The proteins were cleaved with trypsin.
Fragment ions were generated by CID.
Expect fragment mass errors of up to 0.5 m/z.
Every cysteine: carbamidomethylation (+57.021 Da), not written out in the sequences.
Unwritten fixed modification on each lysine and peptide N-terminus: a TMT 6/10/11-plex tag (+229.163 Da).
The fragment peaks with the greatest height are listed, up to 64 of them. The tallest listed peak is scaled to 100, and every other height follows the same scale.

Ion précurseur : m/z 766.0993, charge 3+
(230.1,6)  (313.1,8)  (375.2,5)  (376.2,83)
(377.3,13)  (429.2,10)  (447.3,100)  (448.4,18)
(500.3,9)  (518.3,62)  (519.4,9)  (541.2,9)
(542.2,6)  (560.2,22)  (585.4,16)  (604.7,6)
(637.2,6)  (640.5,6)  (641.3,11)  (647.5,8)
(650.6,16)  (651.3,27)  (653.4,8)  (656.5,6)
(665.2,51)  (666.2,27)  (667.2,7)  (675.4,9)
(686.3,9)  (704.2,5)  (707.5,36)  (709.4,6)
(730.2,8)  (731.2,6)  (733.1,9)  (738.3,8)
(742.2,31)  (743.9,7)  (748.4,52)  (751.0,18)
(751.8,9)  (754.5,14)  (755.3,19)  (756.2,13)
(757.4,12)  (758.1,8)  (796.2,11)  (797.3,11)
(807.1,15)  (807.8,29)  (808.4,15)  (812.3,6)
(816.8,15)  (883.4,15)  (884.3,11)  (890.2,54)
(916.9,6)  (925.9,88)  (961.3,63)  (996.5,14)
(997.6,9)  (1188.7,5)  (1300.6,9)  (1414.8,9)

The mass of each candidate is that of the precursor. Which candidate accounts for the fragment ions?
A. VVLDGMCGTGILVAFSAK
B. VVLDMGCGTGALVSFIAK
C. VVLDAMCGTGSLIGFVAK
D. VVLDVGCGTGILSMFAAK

The answer is D, VVLDVGCGTGILSMFAAK.

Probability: 99%
Fragment matches:
  376.2 y1
  447.3 y2
  518.3 y3
  665.2 y4
  796.2 y5
  883.4 y6
  996.5 y7
  541.2 b3
  656.5 b4
  755.3 b5
  1300.6 b11
  651.3 b11++
  707.5 b12++
  751.0 b13++
  816.8 b14++
  890.2 b15++
  925.9 b16++
  961.3 b17++
  429.2 y2-H2O
  500.3 y3-H2O
  585.4 b10-H2O++
  377.3 y1 isotope
  448.4 y2 isotope
  519.4 y3 isotope
  666.2 y4 isotope
  884.3 y6 isotope
  997.6 y7 isotope